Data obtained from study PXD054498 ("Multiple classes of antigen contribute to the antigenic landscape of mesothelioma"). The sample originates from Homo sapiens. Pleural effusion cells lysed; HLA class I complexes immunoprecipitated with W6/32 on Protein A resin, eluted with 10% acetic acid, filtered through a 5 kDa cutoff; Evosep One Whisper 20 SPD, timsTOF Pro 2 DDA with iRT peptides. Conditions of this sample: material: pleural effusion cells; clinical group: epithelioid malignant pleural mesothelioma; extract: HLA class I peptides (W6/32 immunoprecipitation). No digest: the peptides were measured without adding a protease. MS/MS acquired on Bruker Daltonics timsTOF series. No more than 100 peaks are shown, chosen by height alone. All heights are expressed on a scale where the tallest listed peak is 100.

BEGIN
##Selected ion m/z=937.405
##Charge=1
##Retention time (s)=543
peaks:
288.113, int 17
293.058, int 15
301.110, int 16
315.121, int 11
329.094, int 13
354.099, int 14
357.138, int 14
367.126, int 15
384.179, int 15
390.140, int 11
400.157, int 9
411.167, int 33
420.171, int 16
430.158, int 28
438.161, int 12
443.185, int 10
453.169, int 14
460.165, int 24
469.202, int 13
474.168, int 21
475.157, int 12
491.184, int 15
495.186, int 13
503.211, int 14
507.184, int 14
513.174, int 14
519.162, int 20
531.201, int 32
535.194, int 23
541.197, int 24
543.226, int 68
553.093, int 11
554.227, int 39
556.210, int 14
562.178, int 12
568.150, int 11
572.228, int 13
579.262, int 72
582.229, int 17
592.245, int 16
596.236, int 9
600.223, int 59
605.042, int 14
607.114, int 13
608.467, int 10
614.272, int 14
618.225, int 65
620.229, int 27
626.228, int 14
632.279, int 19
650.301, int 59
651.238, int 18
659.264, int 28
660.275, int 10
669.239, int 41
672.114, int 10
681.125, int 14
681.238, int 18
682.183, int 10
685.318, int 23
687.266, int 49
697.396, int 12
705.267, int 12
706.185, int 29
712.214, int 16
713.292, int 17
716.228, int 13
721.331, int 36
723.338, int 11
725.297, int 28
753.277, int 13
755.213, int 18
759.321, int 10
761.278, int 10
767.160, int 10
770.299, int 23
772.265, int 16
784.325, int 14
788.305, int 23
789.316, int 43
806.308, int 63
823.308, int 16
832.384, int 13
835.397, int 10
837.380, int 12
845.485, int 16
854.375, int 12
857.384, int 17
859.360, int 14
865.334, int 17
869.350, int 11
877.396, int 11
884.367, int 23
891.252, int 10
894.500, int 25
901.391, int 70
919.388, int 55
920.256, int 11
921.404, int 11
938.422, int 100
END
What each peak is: 579.262: y6, 618.225: b7, 806.308: b9, 600.223: b7-H2O, 650.301: y7, 919.388: prec-H2O, 687.266: b8-H2O, 721.331: y8, 531.201: b6, 788.305: b9-H2O, 474.168: b5, 632.279: y7-H2O, 288.113: b3, 503.211: a6, 513.174: b6-H2O, 832.384: y9-H2O, 705.267: b8
Interpretation: SEAADGSSTL
Confidence in the match: high
Modified residues: none
Formula: C36H60N10O19
Calculated monoisotopic mass: 936.4036 Da
Cleavages seen: 8 of 9
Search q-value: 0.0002
Precursor neutral mass: 936.398 Da
Residues whose order the peaks leave open: S1-E2